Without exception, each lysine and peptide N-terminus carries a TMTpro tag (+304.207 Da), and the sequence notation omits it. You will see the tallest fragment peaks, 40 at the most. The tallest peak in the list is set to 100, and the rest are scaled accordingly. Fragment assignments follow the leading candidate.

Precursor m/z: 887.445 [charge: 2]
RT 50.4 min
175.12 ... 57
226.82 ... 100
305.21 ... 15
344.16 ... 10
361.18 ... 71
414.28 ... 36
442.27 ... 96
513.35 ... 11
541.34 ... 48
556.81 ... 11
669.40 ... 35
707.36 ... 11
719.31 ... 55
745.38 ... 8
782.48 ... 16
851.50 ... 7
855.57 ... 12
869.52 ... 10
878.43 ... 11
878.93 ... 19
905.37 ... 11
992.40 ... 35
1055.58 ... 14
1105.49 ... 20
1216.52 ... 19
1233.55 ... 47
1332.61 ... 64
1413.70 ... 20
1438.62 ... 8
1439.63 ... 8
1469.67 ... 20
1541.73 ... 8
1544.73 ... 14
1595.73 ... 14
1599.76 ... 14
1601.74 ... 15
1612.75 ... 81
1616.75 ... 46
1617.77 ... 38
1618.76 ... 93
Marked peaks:
y1 +R 175.12
y3 +AD 361.18
y6 +GWD 719.31
y8 +GE 905.37
y9 +S 992.40
y10 +L 1105.49
y11 +Q 1233.55
y12 +V 1332.61
b1 +H 442.27
b2 +V 541.34
b3 +Q 669.40
b4 +L 782.48
b5 +S 869.52
b7 +GE 1055.58
b8(2+) +G 556.81
b10 +WD 1413.70
b10(2+) 707.36
b12 +AD 1599.76
y3-NH3 344.16
y11-NH3 1216.52
b5-H2O 851.50
a1 414.28
a2 513.35
precursor-H2O(2+) 878.43
precursor-NH3(2+) 878.93
intact tag 305.21
Leading candidate: HVQLSGEGWDADR 0.99
Formula: C70[13C]7H117N21[15N]2O25
Calculated mass: 1772.8767 Da
Matched intensity: 62%
Bond coverage: 9 of 12
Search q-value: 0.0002
Neutral mass: 1772.875 Da
Order not fixed by the main ion series: G6-E7, W9-D10, A11-D12

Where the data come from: Proteolytic enzyme: trypsin. Instrument | Orbitrap Fusion Lumos.